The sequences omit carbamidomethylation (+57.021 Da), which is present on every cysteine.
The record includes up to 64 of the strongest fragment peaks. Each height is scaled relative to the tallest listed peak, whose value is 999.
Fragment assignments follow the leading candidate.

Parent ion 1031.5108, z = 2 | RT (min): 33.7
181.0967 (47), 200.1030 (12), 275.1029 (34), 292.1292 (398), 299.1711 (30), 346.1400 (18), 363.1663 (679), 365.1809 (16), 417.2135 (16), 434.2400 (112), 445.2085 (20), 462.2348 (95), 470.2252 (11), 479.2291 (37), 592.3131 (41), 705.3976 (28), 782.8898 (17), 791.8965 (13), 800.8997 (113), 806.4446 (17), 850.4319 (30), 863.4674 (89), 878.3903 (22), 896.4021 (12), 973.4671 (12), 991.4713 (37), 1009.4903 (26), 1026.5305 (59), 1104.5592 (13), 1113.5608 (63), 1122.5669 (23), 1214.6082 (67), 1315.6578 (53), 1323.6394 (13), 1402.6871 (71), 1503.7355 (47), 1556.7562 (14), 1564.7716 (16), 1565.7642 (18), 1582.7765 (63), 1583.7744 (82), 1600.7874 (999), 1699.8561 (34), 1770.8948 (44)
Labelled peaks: 479.2291 [y4] | 592.3131 [y5 +I] | 705.3976 [y6 +I] | 806.4446 [y7 +T] | 863.4674 [y8 +G] | 1026.5305 [y9 +Y] | 1113.5608 [y10 +S] | 1214.6082 [y11 +T] | 1315.6578 [y12 +T] | 1402.6871 [y13 +S] | 1503.7355 [y14 +T] | 1600.7874 [y15 +P] | 800.8997 [y15^2+] | 1699.8561 [y16 +V] | 850.4319 [y16^2+] | 1770.8948 [y17 +A] | 292.1292 [b2 +YQ] | 363.1663 [b3 +A] | 462.2348 [b4 +V] | 1582.7765 [y15-H2O] | 791.8965 [y15-H2O^2+] | 275.1029 [b2-NH3] | 346.1400 [b3-NH3] | 445.2085 [b4-NH3] | 434.2400 [a4] | 200.1030 [internal QA] | 299.1711 [internal QAV] | 1583.7744 [y15-H2O isotope]
Best candidate: YQAVPTSTTSYGTIINSMK
Conf.: 99%
Chemical formula: C90H144N22O31S
Calculated mass: 2061.0089 Da
Explained intensity: 91%
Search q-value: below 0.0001
Protein: Leucine-specific-binding protein (livK, A0A0D8FQH3)
Protein positions: 219-237
Neutral mass: 2061.007 Da
Order not fixed by the main ion series: Y1-Q2, N16-K19

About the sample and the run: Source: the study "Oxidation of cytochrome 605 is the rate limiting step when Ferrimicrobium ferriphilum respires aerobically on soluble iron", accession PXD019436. The sample was taken from Ferrimicrobium acidiphilum DSM 19497. The sample: strain: DSM 19497; material: cells. Proteolytic enzyme: trypsin. Mass spectrometer Orbitrap Fusion, fragmentation HCD.